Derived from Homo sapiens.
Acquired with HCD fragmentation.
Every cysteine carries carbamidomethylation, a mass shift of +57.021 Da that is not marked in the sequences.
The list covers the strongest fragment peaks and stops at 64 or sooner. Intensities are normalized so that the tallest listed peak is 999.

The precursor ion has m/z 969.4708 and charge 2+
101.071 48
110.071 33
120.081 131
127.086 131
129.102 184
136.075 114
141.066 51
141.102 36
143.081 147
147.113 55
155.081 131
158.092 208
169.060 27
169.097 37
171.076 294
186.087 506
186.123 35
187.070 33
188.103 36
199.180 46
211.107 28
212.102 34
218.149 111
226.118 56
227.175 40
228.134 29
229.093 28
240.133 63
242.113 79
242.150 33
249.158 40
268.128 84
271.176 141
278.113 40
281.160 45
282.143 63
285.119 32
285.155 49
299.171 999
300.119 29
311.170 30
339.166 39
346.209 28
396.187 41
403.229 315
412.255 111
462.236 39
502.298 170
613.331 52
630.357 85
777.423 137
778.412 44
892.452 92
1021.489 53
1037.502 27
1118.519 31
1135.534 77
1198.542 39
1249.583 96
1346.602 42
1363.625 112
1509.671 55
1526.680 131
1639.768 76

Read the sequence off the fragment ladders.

The precursor ion (m/z 969.4708, charge 2+) has a neutral mass of 1936.927 Da.

For the y series, read from the C-terminus and start from water plus a proton (19.018):
y1 147.113: +128.095 = K
y2 218.149: +71.036 = A
y3 346.209: +128.060 = Q
y4 403.229: +57.020 = G
y5 502.298: +99.069 = V
y6 630.357: +128.059 = Q
y7 777.423: +147.066 = F
y8 892.452: +115.029 = D
y9 1021.489: +129.037 = E
y10 1135.534: +114.045 = N
y11 1249.583: +114.049 = N
y12 1363.625: +114.042 = N
y13 1526.680: +163.055 = Y
y14 1639.768: +113.088 = L/I
What remains between the final y ion and the whole peptide (MH+)? 298.17 = residues left unassigned

From the N-terminus, the b series, with one proton (1.007) as its origin:
b2 186.087: +185.080 = possibly A + N, or G + Q
b3 299.171: +113.084 = L/I
b4 412.255: +113.084 = L/I

Partial sequence: (185.080 Da)LLYNNNEDFQVGQAK. L = Leu or Ile.

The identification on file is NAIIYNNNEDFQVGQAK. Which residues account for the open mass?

185.080 = NA (calculated 185.080)
Total: 1936.928 Da calculated, 1936.927 Da from the precursor.

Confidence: high, 99%
Annotated peaks:
* 101.071 = Imm-Q
* 120.081 = Imm-F
* 129.102 = y1-H2O
* 136.075 = Imm-Y
* 147.113 = y1
* 158.092 = a2
* 169.060 = b2-NH3
* 186.087 = b2
* 199.180 = internal II-CO
* 218.149 = y2
* 227.175 = internal II
* 228.134 = internal QV
* 229.093 = internal NN
* 271.176 = a3
* 278.113 = internal YN
* 281.160 = b3-H2O
* 282.143 = b3-NH3
* 285.155 = internal QVG
* 299.171 = b3
* 346.209 = y3
* 403.229 = y4
* 412.255 = b4
* 502.298 = y5
* 613.331 = y6-NH3
* 630.357 = y6
* 777.423 = y7
* 892.452 = y8
* 1021.489 = y9
* 1118.519 = y10-NH3
* 1135.534 = y10
* 1249.583 = y11
* 1346.602 = y12-NH3
* 1363.625 = y12
* 1509.671 = y13-NH3
* 1526.680 = y13
* 1639.768 = y14